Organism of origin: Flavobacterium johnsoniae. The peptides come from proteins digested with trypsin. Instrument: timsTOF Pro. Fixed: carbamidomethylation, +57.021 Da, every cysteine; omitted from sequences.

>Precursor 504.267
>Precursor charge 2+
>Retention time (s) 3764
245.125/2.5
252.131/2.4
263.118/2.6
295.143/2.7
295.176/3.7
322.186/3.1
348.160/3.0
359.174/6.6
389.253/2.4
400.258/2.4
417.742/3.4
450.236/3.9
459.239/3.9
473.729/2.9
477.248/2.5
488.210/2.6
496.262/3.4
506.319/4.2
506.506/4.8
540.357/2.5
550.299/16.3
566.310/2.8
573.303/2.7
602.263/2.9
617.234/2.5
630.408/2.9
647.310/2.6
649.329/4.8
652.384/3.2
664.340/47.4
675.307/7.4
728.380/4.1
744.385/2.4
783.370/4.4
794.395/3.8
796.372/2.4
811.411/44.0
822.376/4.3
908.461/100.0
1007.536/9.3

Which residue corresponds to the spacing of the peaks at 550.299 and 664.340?
Measured gap 114.041 versus residue mass 114.043: a match to asparagine (N).

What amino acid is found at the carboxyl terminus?
Arginine [R].

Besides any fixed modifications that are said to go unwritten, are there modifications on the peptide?
No modification to report.

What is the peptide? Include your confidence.
  VPFNFIDR - 99%

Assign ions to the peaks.
y7 at 908.461, y5 at 664.340, y6 at 811.411, y4 at 550.299, prec at 1007.536, internal PFN at 359.174, y6-NH3 at 794.395, y5-NH3 at 647.310

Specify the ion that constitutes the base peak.
It is y7 at m/z 908.461: the last 7 residues (PFNFIDR), charge 1+.

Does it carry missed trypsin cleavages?
No, none.